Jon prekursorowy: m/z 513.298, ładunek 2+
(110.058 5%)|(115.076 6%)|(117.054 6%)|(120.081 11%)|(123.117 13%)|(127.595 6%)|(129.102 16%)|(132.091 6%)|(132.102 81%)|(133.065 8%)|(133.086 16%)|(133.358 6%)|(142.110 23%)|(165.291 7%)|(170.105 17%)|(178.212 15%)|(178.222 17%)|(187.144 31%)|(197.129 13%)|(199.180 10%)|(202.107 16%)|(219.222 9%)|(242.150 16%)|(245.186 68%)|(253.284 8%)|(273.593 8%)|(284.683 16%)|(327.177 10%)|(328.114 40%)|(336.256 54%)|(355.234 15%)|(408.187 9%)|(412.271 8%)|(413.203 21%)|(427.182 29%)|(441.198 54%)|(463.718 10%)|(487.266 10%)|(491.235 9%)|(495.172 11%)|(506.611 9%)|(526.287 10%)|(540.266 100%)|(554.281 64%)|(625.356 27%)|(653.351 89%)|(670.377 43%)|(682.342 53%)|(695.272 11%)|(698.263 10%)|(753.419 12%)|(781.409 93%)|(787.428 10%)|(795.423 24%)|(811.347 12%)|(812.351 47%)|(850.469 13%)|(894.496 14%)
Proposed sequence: VPDDILQLL - almost certain, 99%
Modifications: none | Molecular formula: C47H80N10O15 | Calculated mass: 1024.5805 Da | Bond coverage: 6 of 8 | Observed mass: 1024.581 Da
Peak identities: {"132.102": "y1", "245.186": "y2", "197.129": "b2", "427.182": "b4", "540.266": "b5", "653.351": "b6", "781.409": "b7", "894.496": "b8", "355.234": "y3-H2O", "625.356": "a6", "753.419": "a7", "328.114": "int(PDD)", "441.198": "int(PDDI)", "554.281": "int(PDDIL)", "682.342": "int(PDDILQ)"}

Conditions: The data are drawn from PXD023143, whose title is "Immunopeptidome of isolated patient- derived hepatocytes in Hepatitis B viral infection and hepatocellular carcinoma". Species sampled: Homo sapiens. Recorded for this sample: extract: HLA-I bound peptides (immunoprecipitation). Data were acquired on peptides that had not been treated with a protease. Acquired on Orbitrap Fusion Lumos with HCD.